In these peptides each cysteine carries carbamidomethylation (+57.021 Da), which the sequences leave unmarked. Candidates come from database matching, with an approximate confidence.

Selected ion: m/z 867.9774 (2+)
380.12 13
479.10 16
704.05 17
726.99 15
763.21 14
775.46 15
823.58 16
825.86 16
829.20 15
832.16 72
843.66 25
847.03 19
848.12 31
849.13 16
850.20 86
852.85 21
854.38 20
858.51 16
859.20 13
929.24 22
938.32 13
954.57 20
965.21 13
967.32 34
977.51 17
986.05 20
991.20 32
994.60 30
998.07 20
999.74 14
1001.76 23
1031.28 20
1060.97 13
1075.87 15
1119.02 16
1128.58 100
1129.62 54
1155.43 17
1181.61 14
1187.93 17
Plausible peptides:
1) YSEVKPALINMVTAAK [probable]
Modified residues: none
Precursor mass error: +1.0 ppm
Species: Ceratopteris richardii
Stretches of unproven order: Y1-E3, L8-K16
Explained peaks:
* 380.12 = b_3
* 479.10 = b_4
* 704.05 = b_6
* 775.46 = b_7
* 829.20 = y_8-H2O
* 1031.28 = y_10
* 1128.58 = y_11
* 1129.62 = y_11 isotope

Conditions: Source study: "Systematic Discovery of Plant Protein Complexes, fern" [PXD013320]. The analysed material came from Ceratopteris richardii. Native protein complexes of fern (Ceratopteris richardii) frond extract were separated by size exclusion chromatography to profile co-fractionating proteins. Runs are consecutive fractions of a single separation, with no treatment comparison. Sample details: run type: fraction series; material: frond extract; extract: native extract, size exclusion chromatography. Proteins were cut into peptides with trypsin. Instrument = Orbitrap Fusion. The fragment scans are low resolution (about ±0.5 m/z).